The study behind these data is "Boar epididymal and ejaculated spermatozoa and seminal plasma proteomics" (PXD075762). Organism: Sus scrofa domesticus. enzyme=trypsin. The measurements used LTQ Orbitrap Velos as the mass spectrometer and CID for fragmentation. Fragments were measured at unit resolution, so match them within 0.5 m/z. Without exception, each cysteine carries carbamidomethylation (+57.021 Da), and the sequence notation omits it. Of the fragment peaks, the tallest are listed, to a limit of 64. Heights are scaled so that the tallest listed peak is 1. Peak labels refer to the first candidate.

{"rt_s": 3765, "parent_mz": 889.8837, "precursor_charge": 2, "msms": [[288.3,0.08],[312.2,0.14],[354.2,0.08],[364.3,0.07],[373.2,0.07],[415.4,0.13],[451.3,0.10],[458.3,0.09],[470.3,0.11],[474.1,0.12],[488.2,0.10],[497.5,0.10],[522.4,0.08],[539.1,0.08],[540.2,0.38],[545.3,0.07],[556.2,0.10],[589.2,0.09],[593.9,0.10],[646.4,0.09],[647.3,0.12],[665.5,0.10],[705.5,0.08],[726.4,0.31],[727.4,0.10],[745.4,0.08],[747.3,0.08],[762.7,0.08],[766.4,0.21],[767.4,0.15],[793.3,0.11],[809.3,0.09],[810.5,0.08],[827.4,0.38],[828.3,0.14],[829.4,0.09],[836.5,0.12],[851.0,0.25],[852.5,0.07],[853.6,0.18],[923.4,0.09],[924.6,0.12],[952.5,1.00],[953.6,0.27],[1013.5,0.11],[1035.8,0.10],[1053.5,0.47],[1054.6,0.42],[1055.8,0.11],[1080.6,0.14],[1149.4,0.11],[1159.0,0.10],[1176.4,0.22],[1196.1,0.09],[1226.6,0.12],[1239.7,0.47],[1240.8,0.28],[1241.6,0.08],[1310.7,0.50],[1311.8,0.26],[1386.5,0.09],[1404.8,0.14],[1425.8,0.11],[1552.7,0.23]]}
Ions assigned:
y3 +DGY 354.2
y5 +AD 540.2
y6 +W 726.4
y7 +T 827.4
y9 +SV 1013.5
y10 +Y 1176.4
b4 488.2
b6 +DY 766.4
b7 +S 853.6
b8 +V 952.5
b9 +T 1053.5
b10 +W 1239.7
b11 +A 1310.7
b12 +D 1425.8
y4-H2O 451.3
y5-H2O 522.4
y7-H2O 809.3
b3-H2O 373.2
b4-H2O 470.3
b7-NH3 836.5
a8 924.6
y6 isotope 727.4
y7 isotope 828.3
b8 isotope 953.6
b10 isotope 1240.8
b11 isotope 1311.8
Proposed peptide: ARYPDYSVTWADDGY, confident
Chemical formula: C81H107N19O27
Precursor mass error: -3.1 ppm
Share of listed intensity explained: 59%
Cleavages seen: 9 of 14
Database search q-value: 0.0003
From protein: 14 kDa phosphohistidine phosphatase (PHPT1, P59083)
Location: 112-126
Organism: Sus scrofa
Stretches of unproven order: A1-P4, D13-Y15